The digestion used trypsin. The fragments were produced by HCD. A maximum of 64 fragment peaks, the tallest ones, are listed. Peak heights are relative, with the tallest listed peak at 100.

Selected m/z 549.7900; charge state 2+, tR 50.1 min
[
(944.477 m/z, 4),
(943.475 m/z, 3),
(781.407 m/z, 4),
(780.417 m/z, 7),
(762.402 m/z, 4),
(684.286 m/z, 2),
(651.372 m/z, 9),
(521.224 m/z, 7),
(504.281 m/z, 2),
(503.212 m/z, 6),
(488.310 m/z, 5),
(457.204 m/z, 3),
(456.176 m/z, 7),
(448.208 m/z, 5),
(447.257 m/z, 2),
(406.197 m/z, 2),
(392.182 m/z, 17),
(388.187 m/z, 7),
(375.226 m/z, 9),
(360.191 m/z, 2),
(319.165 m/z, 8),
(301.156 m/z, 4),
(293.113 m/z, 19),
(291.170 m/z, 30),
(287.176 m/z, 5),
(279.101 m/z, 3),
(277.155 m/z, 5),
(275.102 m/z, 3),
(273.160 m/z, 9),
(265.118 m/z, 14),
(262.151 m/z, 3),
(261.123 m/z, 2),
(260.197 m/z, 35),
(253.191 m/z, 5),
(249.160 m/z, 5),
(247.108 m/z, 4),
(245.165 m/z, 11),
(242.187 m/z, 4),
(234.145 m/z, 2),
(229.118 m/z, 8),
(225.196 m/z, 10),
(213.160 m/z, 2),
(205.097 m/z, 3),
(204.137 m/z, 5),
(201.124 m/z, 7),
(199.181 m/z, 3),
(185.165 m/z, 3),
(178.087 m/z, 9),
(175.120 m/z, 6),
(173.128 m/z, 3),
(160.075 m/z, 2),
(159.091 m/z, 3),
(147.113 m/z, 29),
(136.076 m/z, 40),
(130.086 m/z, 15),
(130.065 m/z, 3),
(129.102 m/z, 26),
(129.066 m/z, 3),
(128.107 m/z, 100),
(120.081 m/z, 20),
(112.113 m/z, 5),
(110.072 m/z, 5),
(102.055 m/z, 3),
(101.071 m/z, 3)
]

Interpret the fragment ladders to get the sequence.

At charge 2+, a precursor m/z of 549.7900 gives a neutral mass of 1097.565 Da.

y ions: C-terminus first, starting mass water plus a proton (19.018):
y1 147.113: +128.095 = K
y2 260.197: +113.084 = L/I
y3 375.226: +115.029 = D
y4 488.310: +113.084 = L/I
y5 651.372: +163.062 = Y
y6 780.417: +129.045 = E
y7 943.475: +163.058 = Y
Mass difference, last y ion to MH+: 155.10 = L/I with the terminal +42.01

b series, read from the N-terminus, beginning at a proton (1.007):
b(n) 319.165: +318.158 = an unassigned stretch
b(n) 448.208: +129.043 = E

The peptide that matches is [+42.0106]-LYEYLDIK, with a calculated mass of 1097.564 Da. The masses do not tell L from I, so that choice is not read from the ladders.

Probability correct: 0.99
Explained peaks:
147.113	y1
260.197	y2
375.226	y3
488.310	y4
651.372	y5
780.417	y6
943.475	y7
319.165	b2
448.208	b3
129.102	y1-H2O
130.086	y1-NH3
242.187	y2-H2O
762.402	y6-H2O
301.156	b2-H2O
128.107	a1
291.170	a2
201.124	internal LD-CO
229.118	internal LD
249.160	internal YL-CO
265.118	internal YE-CO
275.102	internal YE-H2O
277.155	internal YL
293.113	internal YE
388.187	internal EYL-H2O
392.182	internal YLD
406.197	internal EYL
456.176	internal YEY
521.224	internal EYLD
102.055	imm. E
136.076	imm. Y